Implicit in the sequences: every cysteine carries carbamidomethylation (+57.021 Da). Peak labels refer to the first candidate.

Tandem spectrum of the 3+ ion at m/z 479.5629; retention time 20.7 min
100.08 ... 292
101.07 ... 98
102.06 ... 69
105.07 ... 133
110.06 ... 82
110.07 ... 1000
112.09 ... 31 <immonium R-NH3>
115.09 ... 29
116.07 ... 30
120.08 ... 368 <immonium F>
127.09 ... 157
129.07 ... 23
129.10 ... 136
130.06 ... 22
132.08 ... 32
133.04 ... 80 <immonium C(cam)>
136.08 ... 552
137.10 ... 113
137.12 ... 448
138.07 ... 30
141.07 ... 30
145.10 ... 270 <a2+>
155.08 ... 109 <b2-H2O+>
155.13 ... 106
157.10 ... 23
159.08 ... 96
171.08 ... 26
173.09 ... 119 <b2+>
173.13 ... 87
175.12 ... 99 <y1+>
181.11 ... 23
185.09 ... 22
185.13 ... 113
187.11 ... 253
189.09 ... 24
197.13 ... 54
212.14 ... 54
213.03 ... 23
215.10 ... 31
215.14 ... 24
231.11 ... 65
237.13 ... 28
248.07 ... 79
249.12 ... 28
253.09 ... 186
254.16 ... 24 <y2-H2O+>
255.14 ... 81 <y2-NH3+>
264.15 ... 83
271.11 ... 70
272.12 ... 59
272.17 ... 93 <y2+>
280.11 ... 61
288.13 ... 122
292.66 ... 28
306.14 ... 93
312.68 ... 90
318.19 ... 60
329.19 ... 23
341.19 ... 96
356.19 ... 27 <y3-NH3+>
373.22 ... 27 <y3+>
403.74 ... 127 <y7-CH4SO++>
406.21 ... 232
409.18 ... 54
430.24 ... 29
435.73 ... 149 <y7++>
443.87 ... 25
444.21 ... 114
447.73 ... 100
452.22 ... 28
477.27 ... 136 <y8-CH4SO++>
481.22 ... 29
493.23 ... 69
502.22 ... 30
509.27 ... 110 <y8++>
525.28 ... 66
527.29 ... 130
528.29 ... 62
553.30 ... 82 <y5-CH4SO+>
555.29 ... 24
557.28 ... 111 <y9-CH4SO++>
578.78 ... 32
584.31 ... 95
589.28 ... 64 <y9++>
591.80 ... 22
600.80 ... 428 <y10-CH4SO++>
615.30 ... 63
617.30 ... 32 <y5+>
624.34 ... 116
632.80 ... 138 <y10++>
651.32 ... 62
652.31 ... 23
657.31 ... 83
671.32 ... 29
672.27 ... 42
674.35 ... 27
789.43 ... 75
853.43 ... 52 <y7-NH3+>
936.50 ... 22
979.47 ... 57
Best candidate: ATSCFPRPM[Oxidation]TPR
Conf.: 99%
Other contenders: none in contention
Elemental formula: C60H97N19O18S2; Intensity explained: 28%; Bonds covered: 8 of 11; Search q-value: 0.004; Species: Homo sapiens; Measured neutral mass: 1435.667 Da

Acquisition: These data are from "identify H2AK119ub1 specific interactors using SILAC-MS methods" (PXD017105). Source organism: Homo sapiens. The study seeks nuclear proteins that bind specifically to nucleosomes carrying H2A lysine 119 monoubiquitination. Immobilised unmodified H2A or H2AK119ub1 mononucleosomes were incubated with SILAC light or heavy 293T nuclear extracts, and the pull-downs were combined and analysed in forward and label-swapped reverse experiments, each in duplicate. Recorded for this sample: strain: HEK293T; material: nuclear extract pull-down; extract: mononucleosome pull-down, in-gel digest; bait: H2AK119ub1 mononucleosome and unmodified H2A mononucleosome mixed. The peptides result from digestion with trypsin. Instrument: Q Exactive; fragmentation: HCD.